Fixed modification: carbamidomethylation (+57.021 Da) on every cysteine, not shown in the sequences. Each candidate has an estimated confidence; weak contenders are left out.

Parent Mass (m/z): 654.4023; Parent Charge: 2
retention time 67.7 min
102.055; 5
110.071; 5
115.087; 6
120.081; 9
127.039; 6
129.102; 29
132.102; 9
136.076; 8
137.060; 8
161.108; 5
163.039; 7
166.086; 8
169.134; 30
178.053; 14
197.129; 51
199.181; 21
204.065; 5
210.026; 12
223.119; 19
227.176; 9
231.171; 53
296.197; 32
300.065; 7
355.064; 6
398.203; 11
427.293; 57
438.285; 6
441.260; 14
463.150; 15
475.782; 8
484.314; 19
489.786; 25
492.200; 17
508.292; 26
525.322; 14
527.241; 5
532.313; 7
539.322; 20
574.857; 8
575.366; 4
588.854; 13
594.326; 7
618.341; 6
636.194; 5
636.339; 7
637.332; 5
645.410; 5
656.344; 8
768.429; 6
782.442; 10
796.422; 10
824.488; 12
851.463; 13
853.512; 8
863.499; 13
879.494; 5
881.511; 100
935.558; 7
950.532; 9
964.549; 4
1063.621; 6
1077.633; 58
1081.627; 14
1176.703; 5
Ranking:
* LIKEPGSGVPVVL, probability 0.99
PTMs: none
Formula: C61H106N14O17
Calculated monoisotopic mass: 1306.7860 Da
Matched intensity: 63%
Backbone bonds with an ion: 7 of 12
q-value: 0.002
Species: Homo sapiens
Precursor neutral mass: 1306.790 Da
Fragment annotation:
| m/z | ion |
|---|---|
| 132.102 | y1 |
| 231.171 | y2 |
| 427.293 | y4 |
| 824.488 | y9 |
| 1081.627 | y11 |
| 227.176 | b2 |
| 484.314 | b4 |
| 782.442 | b8 |
| 881.511 | b9 |
| 441.260 | b9 2+ |
| 489.786 | b10 2+ |
| 1077.633 | b11 |
| 539.322 | b11 2+ |
| 1176.703 | b12 |
| 588.854 | b12 2+ |
| 1063.621 | y11-H2O |
| 532.313 | y11-H2O 2+ |
| 863.499 | b9-H2O |
| 199.181 | a2 |
| 853.512 | a9 |
| 169.134 | internal-VP-CO |
| 197.129 | internal-VP |
| 296.197 | internal-VPV |
| 398.203 | internal-PGSGV |
| 102.055 | imm. E |

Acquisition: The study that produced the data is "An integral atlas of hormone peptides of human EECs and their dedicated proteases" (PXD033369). Sampled organism(s): Homo sapiens. Experimental condition: genotype: CPE knockout. No protease was used to prepare these peptides. The peptides were measured on Orbitrap Exploris 480.